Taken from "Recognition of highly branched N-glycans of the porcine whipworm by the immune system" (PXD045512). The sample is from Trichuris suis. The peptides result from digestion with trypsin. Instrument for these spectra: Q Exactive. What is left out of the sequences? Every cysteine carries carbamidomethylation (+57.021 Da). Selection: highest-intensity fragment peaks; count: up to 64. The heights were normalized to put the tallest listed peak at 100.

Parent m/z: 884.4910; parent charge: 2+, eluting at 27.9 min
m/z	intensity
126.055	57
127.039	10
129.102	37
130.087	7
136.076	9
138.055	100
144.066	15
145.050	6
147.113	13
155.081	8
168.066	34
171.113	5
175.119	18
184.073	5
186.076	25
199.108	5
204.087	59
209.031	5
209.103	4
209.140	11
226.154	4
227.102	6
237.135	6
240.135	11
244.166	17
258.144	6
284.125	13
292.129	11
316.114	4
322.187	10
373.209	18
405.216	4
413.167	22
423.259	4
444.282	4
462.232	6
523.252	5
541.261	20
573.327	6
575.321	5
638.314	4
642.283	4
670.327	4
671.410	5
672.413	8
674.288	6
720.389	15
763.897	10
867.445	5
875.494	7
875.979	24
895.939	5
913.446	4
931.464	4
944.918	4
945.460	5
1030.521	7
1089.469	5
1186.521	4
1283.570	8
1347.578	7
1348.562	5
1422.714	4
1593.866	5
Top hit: KLSPLGLENIEENRR
Assignment confidence: 0.60
Ion assignments: y1 (175.119), y12^2+ (720.389), y13^2+ (763.897), precursor-H2O^2+ (875.494), precursor-NH3^2+ (875.979), y7-NH3 (913.446), y12-NH3 (1422.714), b14 (1593.866)